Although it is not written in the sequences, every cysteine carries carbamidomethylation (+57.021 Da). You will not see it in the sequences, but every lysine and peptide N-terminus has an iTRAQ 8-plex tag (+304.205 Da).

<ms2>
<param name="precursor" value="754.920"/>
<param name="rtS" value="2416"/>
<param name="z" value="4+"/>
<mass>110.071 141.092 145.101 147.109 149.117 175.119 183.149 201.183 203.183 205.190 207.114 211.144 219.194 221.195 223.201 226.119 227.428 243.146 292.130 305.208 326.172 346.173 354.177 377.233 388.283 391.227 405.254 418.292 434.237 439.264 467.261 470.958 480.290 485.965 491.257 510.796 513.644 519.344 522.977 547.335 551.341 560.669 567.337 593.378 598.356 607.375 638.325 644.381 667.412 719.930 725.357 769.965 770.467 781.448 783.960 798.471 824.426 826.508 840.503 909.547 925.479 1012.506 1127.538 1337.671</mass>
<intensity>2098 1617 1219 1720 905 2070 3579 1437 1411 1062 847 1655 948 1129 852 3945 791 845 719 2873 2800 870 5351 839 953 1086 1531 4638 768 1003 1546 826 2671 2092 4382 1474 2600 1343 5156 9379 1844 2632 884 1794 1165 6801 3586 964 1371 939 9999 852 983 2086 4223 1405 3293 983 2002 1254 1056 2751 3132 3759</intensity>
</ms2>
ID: LEPHKPQQIPIDSTVSFGASTR
Estimated probability: 99%
Next best: none in contention
Molecular formula: C120[13C]14H218N36[15N]2O40
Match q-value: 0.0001
Measured neutral mass: 3015.651 Da
Peak assignments: 175.119 = y1, 434.237 = y4, 491.257 = y5, 638.325 = y6, 725.357 = y7, 824.426 = y8, 925.479 = y9, 1012.506 = y10, 1127.538 = y11, 1337.671 = y13, 418.292 = b1, 547.335 = b2, 644.381 = b3, 781.448 = b4, 391.227 = b4²⁺, 607.375 = b5²⁺, 405.254 = b5³⁺, 719.930 = b7²⁺, 480.290 = b7³⁺, 783.960 = b8²⁺, 522.977 = b8³⁺, 840.503 = b9²⁺, 560.669 = b9³⁺, 346.173 = y3-NH3, 354.177 = y7-H2O²⁺, 519.344 = a2, 183.149 = internal IP-CO, 211.144 = internal IP, 226.119 = internal PQ, 292.130 = internal SFG, 326.172 = internal PID, 467.261 = internal PQQI, 110.071 = imm. H

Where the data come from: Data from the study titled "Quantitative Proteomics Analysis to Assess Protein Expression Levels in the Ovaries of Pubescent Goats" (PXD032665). This one is from Capra hircus. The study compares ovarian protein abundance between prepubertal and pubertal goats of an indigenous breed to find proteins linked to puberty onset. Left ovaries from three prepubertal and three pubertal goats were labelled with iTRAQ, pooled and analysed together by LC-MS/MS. Sample details: strain: Anhui white goat; material: ovary; itraq mix: prepubertal and pubertal ovaries. Digestion protease: trypsin. Measured on Q Exactive HF.